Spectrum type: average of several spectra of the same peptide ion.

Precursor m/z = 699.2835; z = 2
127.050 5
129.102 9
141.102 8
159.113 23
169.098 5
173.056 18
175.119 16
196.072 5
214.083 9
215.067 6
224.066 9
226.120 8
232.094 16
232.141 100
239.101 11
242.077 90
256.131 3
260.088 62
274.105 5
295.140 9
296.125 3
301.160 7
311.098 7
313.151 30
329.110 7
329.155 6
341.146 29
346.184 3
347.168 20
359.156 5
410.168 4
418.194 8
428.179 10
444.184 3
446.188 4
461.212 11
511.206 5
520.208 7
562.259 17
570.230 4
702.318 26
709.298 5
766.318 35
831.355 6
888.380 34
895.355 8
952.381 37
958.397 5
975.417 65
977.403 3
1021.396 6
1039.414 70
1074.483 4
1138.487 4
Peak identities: 175.119 (y1); 232.141 (y2); 347.168 (y3); 461.212 (y4); 562.259 (y5); 709.298 (y6); 766.318 (y7); 895.355 (y8); 952.381 (y9); 1039.414 (y10); 520.208 (y10²⁺); 1138.487 (y11); 173.056 (b2); 260.088 (b3); 359.156 (b4); 446.188 (b5); 329.155 (y3-H2O); 444.184 (y4-NH3); 702.318 (y7-CH4SO); 831.355 (y8-CH4SO); 888.380 (y9-CH4SO); 975.417 (y10-CH4SO); 1021.396 (y10-H2O); 511.206 (y10-H2O²⁺); 1074.483 (y11-CH4SO); 242.077 (b3-H2O); 341.146 (b4-H2O); 428.179 (b5-H2O); 232.094 (a3); 418.194 (a5); 274.105 (int. SGE)
Likeliest peptide: N(deam)GSVSGEGM(ox)TNN(deam)GR 95%
Modified residues: deamidation on N1, oxidation on M9 and deamidation on N12; Chemical formula: C51H84N18O26S; Calculated monoisotopic mass: 1396.5525 Da; Order taken from the database: N1-G2

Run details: This sample is of Escherichia coli origin. Fragmentation type: HCD.